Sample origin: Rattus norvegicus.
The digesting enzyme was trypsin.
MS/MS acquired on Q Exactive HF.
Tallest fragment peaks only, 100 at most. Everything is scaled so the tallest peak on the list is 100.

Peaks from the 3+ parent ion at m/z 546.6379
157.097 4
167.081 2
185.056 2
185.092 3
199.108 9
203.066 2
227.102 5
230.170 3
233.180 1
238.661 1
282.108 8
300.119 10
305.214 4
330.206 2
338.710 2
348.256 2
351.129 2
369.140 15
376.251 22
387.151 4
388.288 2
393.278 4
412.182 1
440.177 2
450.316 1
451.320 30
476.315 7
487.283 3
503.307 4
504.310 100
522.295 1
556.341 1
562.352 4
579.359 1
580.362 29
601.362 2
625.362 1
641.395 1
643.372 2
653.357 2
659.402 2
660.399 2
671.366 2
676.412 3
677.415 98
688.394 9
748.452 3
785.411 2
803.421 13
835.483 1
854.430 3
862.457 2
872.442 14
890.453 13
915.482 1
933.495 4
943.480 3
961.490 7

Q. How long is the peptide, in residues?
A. The peptide is 10 residues long.

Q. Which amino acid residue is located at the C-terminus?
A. Residue: lysine (K).

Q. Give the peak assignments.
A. y(1) +K[TMTpro] (451.320), y(2) +E (580.362), y(3) +P (677.415), y(4) +A (748.452), y(5) +S (835.483), b(1) +[TMTpro]-A (376.251), b(2) +Q (504.310), b(3) +P (601.362), b(4) +S (688.394), b(5) +D (803.421), b(6) +S (890.453), b(7) +A (961.490), y(2)-18 (562.352), y(3)-18 (659.402), y(3)-18^2 (330.206), b(2)-17 (487.283), b(4)-17 (671.366), b(5)-18 (785.411), b(6)-18 (872.442), b(7)-18 (943.480), a(1) (348.256), a(2) (476.315), a(4) (660.399), a(6) (862.457), a(7) (933.495), PS-28 internal (157.097), PS-18 internal (167.081), SD-18 internal (185.056), PS internal (185.092), PE-28 internal (199.108), SD internal (203.066), PE internal (227.102), PSD-18 internal (282.108), PSD internal (300.119), PSDS internal (387.151), tag ion (305.214)

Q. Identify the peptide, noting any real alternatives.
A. [TMTpro]-AQPSDSAPEK[TMTpro] - 99%

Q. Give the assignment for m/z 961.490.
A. Identity of m/z 961.490: b(7) - the first 7 residues (AQPSDSA), charge 1+.

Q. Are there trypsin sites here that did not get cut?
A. No, none.

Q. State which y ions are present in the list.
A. y1, y2, y3, y4 and y5.

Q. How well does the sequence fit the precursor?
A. The mass error is +0.1 ppm, as the calculated m/z is 546.6379.